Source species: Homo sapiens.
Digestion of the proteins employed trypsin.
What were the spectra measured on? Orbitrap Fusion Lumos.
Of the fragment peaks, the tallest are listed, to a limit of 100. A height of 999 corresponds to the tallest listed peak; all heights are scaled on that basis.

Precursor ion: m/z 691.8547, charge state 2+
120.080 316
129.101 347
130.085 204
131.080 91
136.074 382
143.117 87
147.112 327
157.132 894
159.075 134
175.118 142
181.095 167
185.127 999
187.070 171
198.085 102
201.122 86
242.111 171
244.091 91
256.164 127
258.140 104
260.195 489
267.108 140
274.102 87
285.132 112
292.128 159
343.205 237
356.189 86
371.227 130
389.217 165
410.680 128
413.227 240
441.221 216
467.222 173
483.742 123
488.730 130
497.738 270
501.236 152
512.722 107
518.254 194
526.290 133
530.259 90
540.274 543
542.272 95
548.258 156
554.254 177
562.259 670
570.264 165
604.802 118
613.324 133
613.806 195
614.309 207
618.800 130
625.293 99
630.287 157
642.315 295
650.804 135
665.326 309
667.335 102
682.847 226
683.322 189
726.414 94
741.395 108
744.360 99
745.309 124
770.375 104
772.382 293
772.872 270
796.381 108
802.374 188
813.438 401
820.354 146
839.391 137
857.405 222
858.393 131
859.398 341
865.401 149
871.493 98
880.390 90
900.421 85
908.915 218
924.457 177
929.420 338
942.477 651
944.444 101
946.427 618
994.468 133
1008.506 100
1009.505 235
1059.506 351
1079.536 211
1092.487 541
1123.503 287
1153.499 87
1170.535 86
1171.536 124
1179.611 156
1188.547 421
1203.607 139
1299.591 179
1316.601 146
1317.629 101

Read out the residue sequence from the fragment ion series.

The 2+ precursor ion, m/z 691.8547, has neutral mass 1381.695 Da.

Series: y; read from: C-terminus; start: water plus a proton (19.018):
y1 147.112: +128.094 = K
y2 260.195: +113.083 = L/I
y4 526.290: +266.095 = possibly E + H (order not shown)
y5 613.324: +87.034 = S
y6 726.414: +113.090 = L/I
y7 813.438: +87.024 = S
y8 942.477: +129.039 = E
y9 1079.536: +137.059 = H
MH+ exceeds the last y ion by 303.17, corresponding to possibly F + R (order not shown)

For the b series, read from the N-terminus and start from a proton (1.007):
b(n) 441.221: +440.214 = residues left unassigned
b(n) 570.264: +129.043 = E
b(n) 770.375: +200.111 = possibly L/I + S, or T + V (order not shown)
b(n) 857.405: +87.030 = S
b(n) 994.468: +137.063 = H
b(n) 1123.503: +129.035 = E
From the last b ion to the whole peptide (MH+ - H2O): 241.19 = possibly K + L/I (order not shown)

Partial sequence: (303.17 Da)HESLSHELK. Each L may be isoleucine.

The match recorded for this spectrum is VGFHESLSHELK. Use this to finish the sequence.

Gap 303.17 -> VGF (303.158)
Its calculated mass is 1381.699 Da, and the precursor gives 1381.695.

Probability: 99%
Fragment annotation:
| m/z | ion |
|---|---|
| 147.112 | y1 |
| 260.195 | y2 |
| 526.290 | y4 |
| 613.324 | y5 |
| 726.414 | y6 |
| 813.438 | y7 |
| 942.477 | y8 |
| 1079.536 | y9 |
| 540.274 | y9^2 |
| 613.806 | y10^2 |
| 642.315 | y11^2 |
| 441.221 | b4 |
| 570.264 | b5 |
| 770.375 | b7 |
| 857.405 | b8 |
| 994.468 | b9 |
| 497.738 | b9^2 |
| 1123.503 | b10 |
| 562.259 | b10^2 |
| 618.800 | b11^2 |
| 130.085 | y1-NH3 |
| 371.227 | y3-H2O |
| 604.802 | y10-H2O^2 |
| 839.391 | b8-H2O |
| 488.730 | b9-H2O^2 |
| 129.101 | a2 |
| 413.227 | a4 |
| 682.847 | parent-H2O^2 |
| 467.222 | internal HESL |
| 120.080 | Imm-F |
| 614.309 | y10^2 isotope |